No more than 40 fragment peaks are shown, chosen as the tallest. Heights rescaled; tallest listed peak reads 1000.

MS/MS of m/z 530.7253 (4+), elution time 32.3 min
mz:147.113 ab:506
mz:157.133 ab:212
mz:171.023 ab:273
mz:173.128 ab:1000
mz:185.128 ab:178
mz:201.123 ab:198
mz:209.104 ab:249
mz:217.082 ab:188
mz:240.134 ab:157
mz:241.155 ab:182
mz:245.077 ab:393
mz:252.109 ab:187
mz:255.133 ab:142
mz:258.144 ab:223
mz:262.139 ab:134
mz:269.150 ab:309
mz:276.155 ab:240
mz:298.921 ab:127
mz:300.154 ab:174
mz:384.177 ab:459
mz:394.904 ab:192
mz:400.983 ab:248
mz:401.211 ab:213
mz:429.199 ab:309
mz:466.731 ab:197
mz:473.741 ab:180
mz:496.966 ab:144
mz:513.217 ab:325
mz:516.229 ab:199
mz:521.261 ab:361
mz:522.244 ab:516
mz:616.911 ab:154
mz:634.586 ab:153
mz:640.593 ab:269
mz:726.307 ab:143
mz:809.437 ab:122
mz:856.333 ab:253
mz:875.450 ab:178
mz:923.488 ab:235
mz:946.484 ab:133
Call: SLAHSDDESEEEKEEEEK
Confidence in the match: highly likely, 90%
Other candidates: none found
Monoisotopic mass: 2118.8713 Da
Mass error: +0.4 ppm
Matched intensity: 32%
Bond coverage: 6 of 17
Measured neutral mass: 2118.872 Da
Stretches of unproven order: S1-L2, S5-D7, E8-E16
Matched peaks: y1 at 147.11, y2 at 276.16, y14++ at 856.33, y15+++ at 616.91, y16+++ at 640.59, b2 at 201.12, b7 at 726.31, y2-H2O at 258.14, y4-H2O at 516.23, a2 at 173.13

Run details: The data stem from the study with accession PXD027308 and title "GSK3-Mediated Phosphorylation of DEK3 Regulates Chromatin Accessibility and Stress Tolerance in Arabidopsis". The origin of the sample is Arabidopsis thaliana. Recorded for this sample: material: seedling nuclei; time: 10 days old; genotype: DEK3-GFP wild type; treatment: GFP immunoprecipitation; extract: anti-GFP pull-down of cross-linked nuclear extract. The digesting enzyme was trypsin. MS/MS on Q Exactive, fragmentation by HCD.